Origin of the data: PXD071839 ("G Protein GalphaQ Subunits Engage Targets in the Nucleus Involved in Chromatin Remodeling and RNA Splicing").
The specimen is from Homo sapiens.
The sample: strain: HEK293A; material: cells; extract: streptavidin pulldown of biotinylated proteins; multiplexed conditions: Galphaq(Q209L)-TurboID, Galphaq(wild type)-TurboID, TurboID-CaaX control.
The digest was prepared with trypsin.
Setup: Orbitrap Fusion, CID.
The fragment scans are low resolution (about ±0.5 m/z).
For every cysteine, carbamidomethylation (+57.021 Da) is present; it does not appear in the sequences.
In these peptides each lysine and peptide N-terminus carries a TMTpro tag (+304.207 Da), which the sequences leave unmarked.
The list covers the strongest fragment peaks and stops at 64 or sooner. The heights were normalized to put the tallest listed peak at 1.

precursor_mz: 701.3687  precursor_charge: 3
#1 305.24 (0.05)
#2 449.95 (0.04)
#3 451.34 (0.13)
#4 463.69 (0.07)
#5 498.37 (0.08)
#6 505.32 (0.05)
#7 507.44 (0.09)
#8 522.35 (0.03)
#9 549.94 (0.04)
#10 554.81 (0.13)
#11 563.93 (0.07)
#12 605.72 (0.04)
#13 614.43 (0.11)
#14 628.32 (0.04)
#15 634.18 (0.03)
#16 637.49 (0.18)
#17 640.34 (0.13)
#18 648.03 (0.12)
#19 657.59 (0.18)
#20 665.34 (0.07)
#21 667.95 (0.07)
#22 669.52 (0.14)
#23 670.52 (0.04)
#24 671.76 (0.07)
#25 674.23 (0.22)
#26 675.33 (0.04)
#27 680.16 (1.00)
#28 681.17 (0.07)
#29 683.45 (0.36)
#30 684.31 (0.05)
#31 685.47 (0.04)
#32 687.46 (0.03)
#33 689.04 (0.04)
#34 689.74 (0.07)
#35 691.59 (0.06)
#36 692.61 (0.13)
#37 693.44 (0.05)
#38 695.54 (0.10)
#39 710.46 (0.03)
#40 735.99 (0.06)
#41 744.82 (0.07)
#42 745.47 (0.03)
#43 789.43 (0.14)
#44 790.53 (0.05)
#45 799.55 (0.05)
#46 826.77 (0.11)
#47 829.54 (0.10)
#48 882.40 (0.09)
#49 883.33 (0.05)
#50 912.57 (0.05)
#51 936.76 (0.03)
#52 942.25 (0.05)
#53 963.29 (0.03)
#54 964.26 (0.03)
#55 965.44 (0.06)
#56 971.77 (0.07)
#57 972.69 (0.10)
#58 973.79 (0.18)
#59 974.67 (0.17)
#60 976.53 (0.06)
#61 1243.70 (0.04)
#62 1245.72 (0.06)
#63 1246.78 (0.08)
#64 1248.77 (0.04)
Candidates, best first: {"AEFHHSIM[+15.9949]SQYK": 0.99}
Mods: oxidation on M8
Elemental formula: C82[13C]14H146N20[15N]4O26S
Mass error: -3.3 ppm
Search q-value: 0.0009
Protein: Desmoglein-1 (DSG1, Q02413)
Matched peaks:
ion	m/z
y1 +K	451.34
y2 +Y	614.43
y4 +SQ	829.54
y5 +M[+15.9949]	976.53
y8^2+ +HSI	657.59
y10^2+ +FH	799.55
b2 +AE	505.32
b4 +FH	789.43
b6^2+ +HS	507.44
b7^2+ +I	563.93
b8^2+ +M[+15.9949]	637.49
b11^2+ +SQY	826.77
b7-18^2+	554.81
precursor-18^3+	695.54
b4 isotope	790.53